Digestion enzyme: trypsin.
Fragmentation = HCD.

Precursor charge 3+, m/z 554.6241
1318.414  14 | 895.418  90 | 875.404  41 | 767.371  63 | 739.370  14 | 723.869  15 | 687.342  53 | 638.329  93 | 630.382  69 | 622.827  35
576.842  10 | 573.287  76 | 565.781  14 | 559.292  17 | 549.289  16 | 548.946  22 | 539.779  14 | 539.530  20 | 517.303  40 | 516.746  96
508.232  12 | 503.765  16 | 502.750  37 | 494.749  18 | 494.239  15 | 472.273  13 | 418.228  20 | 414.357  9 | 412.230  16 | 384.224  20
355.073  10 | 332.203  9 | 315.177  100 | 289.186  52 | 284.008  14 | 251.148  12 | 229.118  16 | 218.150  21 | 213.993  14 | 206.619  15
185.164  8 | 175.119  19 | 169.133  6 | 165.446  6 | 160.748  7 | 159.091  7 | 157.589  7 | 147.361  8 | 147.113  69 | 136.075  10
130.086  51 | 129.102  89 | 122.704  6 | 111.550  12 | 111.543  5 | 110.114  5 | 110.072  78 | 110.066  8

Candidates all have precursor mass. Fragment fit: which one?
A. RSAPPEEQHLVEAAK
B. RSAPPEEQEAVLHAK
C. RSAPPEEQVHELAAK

A

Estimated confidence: 99%
Ions assigned:
110.072,immonium H
129.102,y1-18
130.086,y1-17
147.113,y1
206.619,b4^2+
218.150,y2
229.118,int(VE)
251.148,int(HL)
289.186,y3
315.177,b3
384.224,y7^2+
412.230,b4
418.228,y4
503.765,y9-18^2+
508.232,b9-17^2+
516.746,b9^2+
517.303,y5
548.946,p-17^3+
573.287,b10^2+
622.827,b11^2+
630.382,y6
638.329,b6
687.342,b12^2+
739.370,a7
767.371,b7
895.418,b8